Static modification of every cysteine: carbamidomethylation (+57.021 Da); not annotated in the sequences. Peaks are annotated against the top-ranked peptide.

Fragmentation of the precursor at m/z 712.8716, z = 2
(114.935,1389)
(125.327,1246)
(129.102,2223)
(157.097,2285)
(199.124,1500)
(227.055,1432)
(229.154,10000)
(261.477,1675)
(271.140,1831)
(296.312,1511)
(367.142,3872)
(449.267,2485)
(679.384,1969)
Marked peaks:
mz,ion
229.154,y2
157.097,b2
271.140,b3
129.102,a2
Match: GVNWASFHPSLPL (confidence 65%)
Measured neutral mass: 1423.729 Da

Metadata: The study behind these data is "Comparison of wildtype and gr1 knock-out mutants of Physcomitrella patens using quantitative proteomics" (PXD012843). The origin of the sample is Physcomitrium patens. Experimental condition: material: protonema; treatment: low light; mixed genotypes: wild type background (plastid roGFP2 sensor line) and gr1 knockout. The proteins were cleaved with trypsin. The measurements used Q Exactive as the mass spectrometer and HCD for fragmentation.